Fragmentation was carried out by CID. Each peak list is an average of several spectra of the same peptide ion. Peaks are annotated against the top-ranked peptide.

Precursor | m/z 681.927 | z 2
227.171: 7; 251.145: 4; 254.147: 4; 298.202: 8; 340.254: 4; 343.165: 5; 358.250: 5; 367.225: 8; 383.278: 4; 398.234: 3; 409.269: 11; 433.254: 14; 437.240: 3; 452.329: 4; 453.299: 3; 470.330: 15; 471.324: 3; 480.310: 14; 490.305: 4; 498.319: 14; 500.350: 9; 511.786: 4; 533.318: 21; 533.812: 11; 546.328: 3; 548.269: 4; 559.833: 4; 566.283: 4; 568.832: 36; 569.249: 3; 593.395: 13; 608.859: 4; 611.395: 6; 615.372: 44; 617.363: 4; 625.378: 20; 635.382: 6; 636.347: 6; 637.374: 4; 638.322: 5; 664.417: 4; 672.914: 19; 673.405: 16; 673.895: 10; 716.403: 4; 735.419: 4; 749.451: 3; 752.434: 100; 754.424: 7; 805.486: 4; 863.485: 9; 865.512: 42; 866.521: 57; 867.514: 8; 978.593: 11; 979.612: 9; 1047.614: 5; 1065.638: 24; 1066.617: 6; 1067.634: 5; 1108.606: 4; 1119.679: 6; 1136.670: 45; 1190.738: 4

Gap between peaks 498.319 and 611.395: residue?
The residue matching the gap of 113.076 is leucine or isoleucine (L/I), residue mass 113.084.

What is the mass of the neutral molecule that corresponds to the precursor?
1361.839 Da, from (m/z − 1.00728) × 2.

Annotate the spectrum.
y6 752.434
y10 1136.670
y5 615.372
y7 865.512
y10(2+) 568.832
y9 1065.638
y9(2+) 533.318
y11(2+) 625.378
precursor-H2O(2+) 672.914
precursor-NH3(2+) 673.405
a5 470.330
b5-H2O 480.310
y7(2+) 433.254
b5 498.319
b6-H2O 593.395
y9(2+) 13C 533.812
y8 978.593
y4 500.350
y8 13C 979.612
b8 863.485
b4-H2O 367.225
b3 298.202
b2 227.171
b6 611.395
y9-H2O 1047.614
internal LH 251.145
y10-H2O(2+) 559.833
y6-NH3 735.419

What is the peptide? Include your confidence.
LLASLLHDVLLR, 0.99

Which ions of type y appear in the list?
y4, y5, y6, y7, y8, y9, y10 and y11.

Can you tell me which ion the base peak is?
Identity of m/z 752.434: y6 - the last 6 residues (HDVLLR), charge 1+.

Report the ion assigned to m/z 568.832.
m/z 568.832, ion y10(2+), the last 10 residues (ASLLHDVLLR), charge 2+.

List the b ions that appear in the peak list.
b2, b3, b5, b6 and b8.